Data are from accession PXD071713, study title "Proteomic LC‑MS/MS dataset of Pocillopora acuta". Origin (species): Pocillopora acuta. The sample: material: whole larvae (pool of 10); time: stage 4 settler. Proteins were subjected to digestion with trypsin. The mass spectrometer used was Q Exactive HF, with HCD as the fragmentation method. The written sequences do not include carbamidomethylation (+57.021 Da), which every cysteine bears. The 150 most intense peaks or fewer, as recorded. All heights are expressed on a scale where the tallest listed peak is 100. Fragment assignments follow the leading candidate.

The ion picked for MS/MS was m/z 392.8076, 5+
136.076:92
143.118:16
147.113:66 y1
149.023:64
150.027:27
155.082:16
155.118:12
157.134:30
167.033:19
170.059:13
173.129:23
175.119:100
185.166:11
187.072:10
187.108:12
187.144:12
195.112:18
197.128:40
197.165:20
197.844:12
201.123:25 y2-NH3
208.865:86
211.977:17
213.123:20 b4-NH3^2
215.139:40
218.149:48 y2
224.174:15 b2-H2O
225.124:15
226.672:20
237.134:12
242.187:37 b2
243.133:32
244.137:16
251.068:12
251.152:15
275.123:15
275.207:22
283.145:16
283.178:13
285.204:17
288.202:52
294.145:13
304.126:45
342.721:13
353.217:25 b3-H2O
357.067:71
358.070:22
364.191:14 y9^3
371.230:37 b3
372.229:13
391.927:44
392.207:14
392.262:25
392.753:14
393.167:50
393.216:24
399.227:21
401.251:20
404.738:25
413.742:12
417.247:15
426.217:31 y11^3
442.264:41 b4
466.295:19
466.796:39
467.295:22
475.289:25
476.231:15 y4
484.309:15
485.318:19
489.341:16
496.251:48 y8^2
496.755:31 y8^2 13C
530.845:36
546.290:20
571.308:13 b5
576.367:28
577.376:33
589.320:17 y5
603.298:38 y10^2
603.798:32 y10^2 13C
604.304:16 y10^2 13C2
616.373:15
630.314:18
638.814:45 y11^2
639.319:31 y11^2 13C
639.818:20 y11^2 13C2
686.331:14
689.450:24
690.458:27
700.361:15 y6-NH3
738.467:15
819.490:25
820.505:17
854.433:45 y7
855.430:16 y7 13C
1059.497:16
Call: KLEAELADVHHQLEEAK [99%]
Matched intensity: 29%; Observed mass: 1959.002 Da